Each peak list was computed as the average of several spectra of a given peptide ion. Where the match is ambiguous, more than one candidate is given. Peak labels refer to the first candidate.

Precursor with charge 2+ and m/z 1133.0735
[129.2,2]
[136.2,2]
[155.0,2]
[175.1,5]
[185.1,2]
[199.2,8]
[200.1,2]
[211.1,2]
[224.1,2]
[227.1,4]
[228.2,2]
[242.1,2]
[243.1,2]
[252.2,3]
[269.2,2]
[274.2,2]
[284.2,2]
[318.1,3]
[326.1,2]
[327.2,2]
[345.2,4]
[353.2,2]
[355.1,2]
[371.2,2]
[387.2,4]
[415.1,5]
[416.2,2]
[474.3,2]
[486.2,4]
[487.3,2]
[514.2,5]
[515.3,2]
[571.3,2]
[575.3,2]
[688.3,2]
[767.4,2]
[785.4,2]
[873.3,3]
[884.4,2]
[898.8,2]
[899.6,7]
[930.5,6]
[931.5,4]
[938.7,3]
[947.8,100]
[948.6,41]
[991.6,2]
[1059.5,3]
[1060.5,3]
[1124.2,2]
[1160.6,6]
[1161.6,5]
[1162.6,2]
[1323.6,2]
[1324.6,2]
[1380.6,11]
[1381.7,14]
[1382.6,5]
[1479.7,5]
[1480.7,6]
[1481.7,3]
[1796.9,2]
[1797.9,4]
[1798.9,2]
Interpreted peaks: imm. Y 136.2, y(1) 175.1, a(2) 199.2, b(2) 227.1, y(2) 274.2, b(3) 284.2, y(3)-H2O 327.2, y(3) 345.2, b(4)-H2O 353.2, b(4) 371.2, y(4) 474.3, y(5) 575.3, y(6) 688.3, b(8)-H2O 767.4, b(8) 785.4, b(9) 884.4, y(17)++ 899.6, y(9) 931.5, y(18)++ 947.8, y(10) 1060.5, precursor-H2O++ 1124.2, y(13) 1381.7, y(13) 13C 1382.6, y(14) 1480.7, y(14) 13C 1481.7, y(17) 1797.9, y(17) 13C 1798.9
Peptide call: LIGSPPGYVGYTEGGQ[Deamidated]LTEAVR (99%)
Modified residues: deamidation on Q16
Elemental formula: C101H157N25O34
Calculated mass: 2264.1325 Da

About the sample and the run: Material from Zea mays was analysed. Fragmentation method: HCD. Fragment m/z values are accurate only to about 0.5.